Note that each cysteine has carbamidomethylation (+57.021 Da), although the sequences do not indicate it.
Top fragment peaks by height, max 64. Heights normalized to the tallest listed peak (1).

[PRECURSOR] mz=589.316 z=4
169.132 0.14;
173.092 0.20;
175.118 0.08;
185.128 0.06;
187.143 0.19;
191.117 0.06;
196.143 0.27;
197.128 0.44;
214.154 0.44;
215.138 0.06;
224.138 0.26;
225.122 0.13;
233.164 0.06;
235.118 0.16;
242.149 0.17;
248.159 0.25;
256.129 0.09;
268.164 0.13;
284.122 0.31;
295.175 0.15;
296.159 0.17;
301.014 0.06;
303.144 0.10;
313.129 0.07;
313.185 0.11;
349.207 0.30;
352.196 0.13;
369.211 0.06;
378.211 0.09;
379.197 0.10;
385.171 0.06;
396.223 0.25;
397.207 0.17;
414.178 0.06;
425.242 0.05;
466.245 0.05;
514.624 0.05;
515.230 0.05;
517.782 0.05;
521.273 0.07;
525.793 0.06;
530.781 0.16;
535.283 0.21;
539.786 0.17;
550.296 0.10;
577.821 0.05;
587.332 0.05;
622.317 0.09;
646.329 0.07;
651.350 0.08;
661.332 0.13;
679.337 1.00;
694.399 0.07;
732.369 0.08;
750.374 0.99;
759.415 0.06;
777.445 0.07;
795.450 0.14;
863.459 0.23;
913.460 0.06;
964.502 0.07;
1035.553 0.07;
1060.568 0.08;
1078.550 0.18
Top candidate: QLATPGEPHKLFATLAGSWTTK
Confidence: confident
Mods: none | Theoretical neutral mass: 2353.2430 Da | Share of listed intensity explained: 72% | Bonds covered: 10 of 21 | Source protein: DUF1579 domain-containing protein (NITMOv2_0449, A0A0K2G7H0) | Protein positions: 42-63 | Organism: Nitrospira moscoviensis | Measured neutral mass: 2353.235 Da | Order not shown by the fragments: Q1-L2, T4-A13, T21-K22
Fragment annotation:
173.09 AT internal
185.13 LA internal
187.14 TL-CO internal
197.13 TL-H2O internal
214.15 a2
215.14 TL internal
224.14 b2-H2O
225.12 b2-NH3
235.12 PH internal
242.15 b2
248.16 y2
256.13 TPG internal
284.12 PGE internal
295.18 b3-H2O
296.16 b3-NH3
313.19 b3
349.21 y3
385.17 TPGE internal
396.22 b4-H2O
397.21 b4-NH3
521.27 b10-H2O 2+
535.28 y4
550.30 b6-H2O
577.82 b11-H2O 2+
622.32 y5
646.33 PGEPHK internal
651.35 b12-H2O 2+
661.33 y6-H2O
679.34 y6
694.40 PHKLFA internal
732.37 y7-H2O
750.37 y7
863.46 y8
964.50 y9

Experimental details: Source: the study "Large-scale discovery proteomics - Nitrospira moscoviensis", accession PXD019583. Taxon: Nitrospira moscoviensis. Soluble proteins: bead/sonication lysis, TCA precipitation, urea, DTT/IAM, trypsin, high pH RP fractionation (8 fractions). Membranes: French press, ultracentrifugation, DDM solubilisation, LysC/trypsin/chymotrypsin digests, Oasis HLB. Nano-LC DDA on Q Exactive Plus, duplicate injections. Sample conditions: run type: fraction series; strain: M-1; genome: NZ_CP011801.1; material: cells; medium: NOB mineral salts medium with nitrite; setting: membrane bioreactor, steady state; extract: soluble protein fraction, high pH reversed-phase fractionated; fraction: high pH fraction 8. Digestion: trypsin.